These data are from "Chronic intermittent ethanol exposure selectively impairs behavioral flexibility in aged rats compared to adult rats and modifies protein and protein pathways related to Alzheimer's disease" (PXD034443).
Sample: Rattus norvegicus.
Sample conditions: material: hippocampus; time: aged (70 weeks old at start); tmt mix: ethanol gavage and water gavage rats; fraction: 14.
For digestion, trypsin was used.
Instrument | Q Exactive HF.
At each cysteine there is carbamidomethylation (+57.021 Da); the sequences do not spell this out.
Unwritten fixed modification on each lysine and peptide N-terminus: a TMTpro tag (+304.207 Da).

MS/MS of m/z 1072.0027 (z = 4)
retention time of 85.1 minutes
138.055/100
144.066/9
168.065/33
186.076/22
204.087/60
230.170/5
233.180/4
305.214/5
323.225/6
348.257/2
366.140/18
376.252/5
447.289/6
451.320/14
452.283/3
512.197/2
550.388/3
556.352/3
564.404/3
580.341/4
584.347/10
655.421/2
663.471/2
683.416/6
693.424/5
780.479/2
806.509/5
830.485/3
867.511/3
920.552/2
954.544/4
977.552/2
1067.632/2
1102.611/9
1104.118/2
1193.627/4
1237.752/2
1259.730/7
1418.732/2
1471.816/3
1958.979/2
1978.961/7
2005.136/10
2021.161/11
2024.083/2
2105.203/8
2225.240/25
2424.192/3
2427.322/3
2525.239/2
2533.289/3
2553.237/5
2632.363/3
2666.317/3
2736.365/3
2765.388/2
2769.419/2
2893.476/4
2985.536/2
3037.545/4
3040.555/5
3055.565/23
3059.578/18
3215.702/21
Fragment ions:
451.320 → y1+
564.404 → y2+
780.479 → y4+
867.511 → y5+
954.544 → y6+
452.283 → b1+
580.341 → b2+
693.424 → b3+
806.509 → b4+
920.552 → b5+
138.055 → HexNAc fragment
144.066 → HexNAc fragment
168.065 → HexNAc-2H2O
186.076 → HexNAc-H2O
204.087 → HexNAc
366.140 → HexHexNAc
512.197 → HexHexNAcFuc
2021.161 → Y0+
2427.322 → Y2+
305.214 → intact tag
Assignment: FQLLNFSSSELK with an N-glycan of about 2264 Da, composition not settled (0.90)
Neutral mass: 4283.982 Da